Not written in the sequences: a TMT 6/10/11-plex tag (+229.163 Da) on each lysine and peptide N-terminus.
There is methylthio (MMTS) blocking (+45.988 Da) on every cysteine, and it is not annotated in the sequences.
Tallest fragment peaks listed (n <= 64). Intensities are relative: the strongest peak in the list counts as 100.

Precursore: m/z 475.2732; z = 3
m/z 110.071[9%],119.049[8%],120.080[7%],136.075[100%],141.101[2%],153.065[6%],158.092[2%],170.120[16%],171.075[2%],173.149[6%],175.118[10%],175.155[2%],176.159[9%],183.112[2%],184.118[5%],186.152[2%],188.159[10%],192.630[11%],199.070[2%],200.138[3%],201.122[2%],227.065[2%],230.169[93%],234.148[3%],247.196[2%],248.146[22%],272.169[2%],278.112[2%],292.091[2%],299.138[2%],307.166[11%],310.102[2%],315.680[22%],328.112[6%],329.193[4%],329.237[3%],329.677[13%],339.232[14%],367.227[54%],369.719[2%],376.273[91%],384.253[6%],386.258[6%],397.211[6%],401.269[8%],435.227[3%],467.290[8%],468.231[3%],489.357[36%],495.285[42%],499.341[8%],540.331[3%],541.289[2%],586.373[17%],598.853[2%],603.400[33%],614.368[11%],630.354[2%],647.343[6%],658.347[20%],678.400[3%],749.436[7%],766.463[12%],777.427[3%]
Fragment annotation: [(376.273, "y1"), (489.357, "y2"), (603.400, "y3"), (766.463, "y4"), (367.227, "b1"), (184.118, "b1(2+)"), (495.285, "b2"), (248.146, "b2(2+)"), (658.347, "b3"), (329.677, "b3(2+)"), (468.231, "b5(2+)"), (586.373, "y3-NH3"), (749.436, "y4-NH3"), (339.232, "a1"), (467.290, "a2"), (630.354, "a3"), (278.112, "internal-YN"), (110.071, "immonium H"), (136.075, "immonium Y"), (230.169, "whole tag")]
Peptide candidates:
1. HQYYNLK (prob. 0.99)
Modified residues: only the fixed ones | Calculated mass: 1422.8025 Da | Observed mass: 1422.798 Da | Order not shown by the fragments: none

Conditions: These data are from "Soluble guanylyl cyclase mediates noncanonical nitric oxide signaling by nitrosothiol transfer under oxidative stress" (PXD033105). The study covers Mus musculus and Rattus norvegicus. enzyme=trypsin. MS used: Q Exactive HF.